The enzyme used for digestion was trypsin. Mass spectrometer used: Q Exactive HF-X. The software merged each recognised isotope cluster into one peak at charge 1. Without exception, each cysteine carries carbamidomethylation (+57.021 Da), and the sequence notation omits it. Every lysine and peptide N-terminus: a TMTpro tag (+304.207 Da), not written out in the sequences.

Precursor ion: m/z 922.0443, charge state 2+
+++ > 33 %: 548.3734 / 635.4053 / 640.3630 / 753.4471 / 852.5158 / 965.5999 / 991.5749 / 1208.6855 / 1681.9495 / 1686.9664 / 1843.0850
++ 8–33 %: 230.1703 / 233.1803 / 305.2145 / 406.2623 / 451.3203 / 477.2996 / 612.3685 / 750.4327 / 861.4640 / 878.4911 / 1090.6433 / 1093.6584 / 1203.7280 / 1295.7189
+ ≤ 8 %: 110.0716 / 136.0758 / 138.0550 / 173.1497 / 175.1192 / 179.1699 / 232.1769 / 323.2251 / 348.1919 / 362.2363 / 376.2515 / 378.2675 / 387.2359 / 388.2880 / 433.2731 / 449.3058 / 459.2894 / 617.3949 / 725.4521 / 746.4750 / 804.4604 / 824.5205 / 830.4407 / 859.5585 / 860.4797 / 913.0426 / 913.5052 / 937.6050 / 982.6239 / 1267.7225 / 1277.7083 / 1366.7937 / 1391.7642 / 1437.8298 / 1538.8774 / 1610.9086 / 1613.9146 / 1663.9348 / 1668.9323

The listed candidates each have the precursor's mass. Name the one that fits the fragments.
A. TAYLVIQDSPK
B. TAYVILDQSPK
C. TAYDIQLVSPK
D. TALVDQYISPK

A fits best.

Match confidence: high
Assignments: [(136.0758, "immonium Y"), (305.2145, "intact tag"), (348.1919, "int. AYL"), (378.2675, "a1"), (406.2623, "b1"), (449.3058, "a2"), (451.3203, "y1"), (459.2894, "b2-H2O"), (477.2996, "b2"), (548.3734, "y2"), (612.3685, "a3"), (617.3949, "y3-H2O"), (635.4053, "y3"), (640.3630, "b3"), (725.4521, "a4"), (750.4327, "y4"), (753.4471, "b4"), (824.5205, "a5"), (852.5158, "b5"), (860.4797, "y5-H2O"), (861.4640, "y5-NH3"), (878.4911, "y5"), (913.0426, "p-H2O(2+)"), (937.6050, "a6"), (965.5999, "b6"), (991.5749, "y6"), (1090.6433, "y7"), (1093.6584, "b7"), (1203.7280, "y8"), (1208.6855, "b8"), (1267.7225, "a9"), (1277.7083, "b9-H2O"), (1295.7189, "b9"), (1366.7937, "y9"), (1437.8298, "y10"), (1843.0850, "p")]